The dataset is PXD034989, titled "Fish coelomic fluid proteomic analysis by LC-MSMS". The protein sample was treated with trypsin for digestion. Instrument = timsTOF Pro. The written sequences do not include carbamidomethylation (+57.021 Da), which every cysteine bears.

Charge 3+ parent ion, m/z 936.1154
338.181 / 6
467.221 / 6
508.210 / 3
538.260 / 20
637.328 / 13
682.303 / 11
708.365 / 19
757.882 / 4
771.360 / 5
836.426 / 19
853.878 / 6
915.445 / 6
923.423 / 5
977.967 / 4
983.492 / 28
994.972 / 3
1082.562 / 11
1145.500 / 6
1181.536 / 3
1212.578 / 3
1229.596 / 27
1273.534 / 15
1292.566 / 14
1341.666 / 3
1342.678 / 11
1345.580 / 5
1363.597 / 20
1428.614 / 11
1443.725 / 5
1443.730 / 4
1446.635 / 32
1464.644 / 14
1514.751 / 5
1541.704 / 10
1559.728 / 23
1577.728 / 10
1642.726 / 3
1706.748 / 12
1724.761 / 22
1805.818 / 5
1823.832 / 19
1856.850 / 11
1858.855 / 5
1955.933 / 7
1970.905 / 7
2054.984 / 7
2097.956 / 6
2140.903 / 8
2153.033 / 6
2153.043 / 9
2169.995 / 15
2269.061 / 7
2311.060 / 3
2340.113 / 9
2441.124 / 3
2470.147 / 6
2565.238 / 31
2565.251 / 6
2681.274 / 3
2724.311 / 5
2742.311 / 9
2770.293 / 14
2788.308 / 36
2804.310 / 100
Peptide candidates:
- QQAHYGGYGTTQATIM[Oxidation]VFQAVAEYR - near certain, 99%
Elemental formula: C124H184N34O39S | Mass error: +2.2 ppm | Matched intensity: 53% | Cleavages seen: 12 of 24 | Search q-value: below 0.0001 | Neutral mass: 2805.324 Da
Ion assignments: {"y2": 338.181, "y3": 467.221, "y4": 538.260, "y5": 637.328, "b13++": 682.303, "y6": 708.365, "y13++": 757.882, "y7": 836.426, "b16-H2O++": 853.878, "y8": 983.492, "y9": 1082.562, "y10-NH3": 1212.578, "y10": 1229.596, "b12": 1292.566, "y11": 1342.678, "b13-H2O": 1345.580, "b13": 1363.597, "y12": 1443.730, "b14-H2O": 1446.635, "b14": 1464.644, "y13": 1514.751, "b15-H2O": 1559.728, "b15": 1577.728, "b16-H2O": 1706.748, "b16": 1724.761, "b17-H2O": 1805.818, "b17": 1823.832, "b18": 1970.905, "b20": 2169.995, "b21": 2269.061, "b22": 2340.113}